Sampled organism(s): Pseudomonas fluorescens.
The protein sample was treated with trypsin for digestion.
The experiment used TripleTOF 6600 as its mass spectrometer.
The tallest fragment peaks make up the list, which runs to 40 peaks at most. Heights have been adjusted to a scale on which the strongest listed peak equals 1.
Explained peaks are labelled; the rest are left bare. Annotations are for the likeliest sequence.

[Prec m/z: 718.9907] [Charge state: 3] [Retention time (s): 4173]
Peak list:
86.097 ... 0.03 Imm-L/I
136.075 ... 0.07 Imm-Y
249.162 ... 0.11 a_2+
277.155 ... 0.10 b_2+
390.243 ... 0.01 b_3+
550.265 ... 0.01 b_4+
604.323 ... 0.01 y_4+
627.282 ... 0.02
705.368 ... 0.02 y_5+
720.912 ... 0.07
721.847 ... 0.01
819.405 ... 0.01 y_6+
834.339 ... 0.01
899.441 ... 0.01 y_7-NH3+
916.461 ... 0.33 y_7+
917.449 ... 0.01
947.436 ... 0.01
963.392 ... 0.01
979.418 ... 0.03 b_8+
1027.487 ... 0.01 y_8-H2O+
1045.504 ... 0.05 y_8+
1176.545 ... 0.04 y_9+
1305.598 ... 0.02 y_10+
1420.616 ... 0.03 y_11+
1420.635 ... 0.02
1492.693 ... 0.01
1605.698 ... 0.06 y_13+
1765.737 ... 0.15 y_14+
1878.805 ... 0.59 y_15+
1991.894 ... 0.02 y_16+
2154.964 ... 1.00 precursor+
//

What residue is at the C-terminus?
Arginine, i.e. R.

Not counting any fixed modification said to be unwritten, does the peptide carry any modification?
Yes. On the peptide: carbamidomethylation on C4.

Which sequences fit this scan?
1. YLLC[+57.0215]NADEMEPNTWKDR	99%

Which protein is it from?
NADH-quinone oxidoreductase subunit F (nuoF, A0A5E6VZD9), residues 94 to 110; the same sequence is also encoded elsewhere (other genes: 16).